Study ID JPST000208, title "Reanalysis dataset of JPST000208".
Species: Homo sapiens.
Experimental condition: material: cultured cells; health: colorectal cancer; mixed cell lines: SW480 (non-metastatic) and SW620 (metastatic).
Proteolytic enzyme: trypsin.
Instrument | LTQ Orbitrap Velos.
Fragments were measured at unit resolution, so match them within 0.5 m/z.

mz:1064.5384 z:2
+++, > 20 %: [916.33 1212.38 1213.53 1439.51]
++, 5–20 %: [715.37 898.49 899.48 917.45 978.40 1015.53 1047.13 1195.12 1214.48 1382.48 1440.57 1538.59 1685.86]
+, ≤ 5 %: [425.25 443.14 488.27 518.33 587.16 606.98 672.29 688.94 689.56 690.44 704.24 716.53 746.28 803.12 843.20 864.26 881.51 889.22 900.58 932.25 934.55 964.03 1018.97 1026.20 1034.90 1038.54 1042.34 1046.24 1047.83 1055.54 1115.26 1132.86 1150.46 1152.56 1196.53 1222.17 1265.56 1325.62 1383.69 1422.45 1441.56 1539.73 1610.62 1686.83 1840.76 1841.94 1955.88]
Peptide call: SNKIFVGGIPHNC[+57.0215]GETELR, 99%
Explained intensity: 76%; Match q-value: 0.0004; Protein match: DAZ-associated protein 1 (DAZAP1, Q96EP5); Organism: Homo sapiens; Neutral mass: 2127.062 Da; Residues whose order the peaks leave open: S1-N2, K3-I4, G14-E15, T16-E17, L18-R19
What each peak is:
518.33 y4
704.24 y6
864.26 y7
978.40 y8
1115.26 y9
1212.38 y10
1325.62 y11
1382.48 y12
1439.51 y13
1538.59 y14
1685.86 y15
843.20 y15^2
964.03 y17^2
443.14 b4
746.28 b7
803.12 b8
916.33 b9
1150.46 b11
1610.62 b15
1840.76 b17
1422.45 y13-17
425.25 b4-18
672.29 b6-17
898.49 b9-18
899.48 b9-17
900.58 b9-17 13C
917.45 b9 13C
1213.53 y10 13C
1440.57 y13 13C
1539.73 y14 13C
1686.83 y15 13C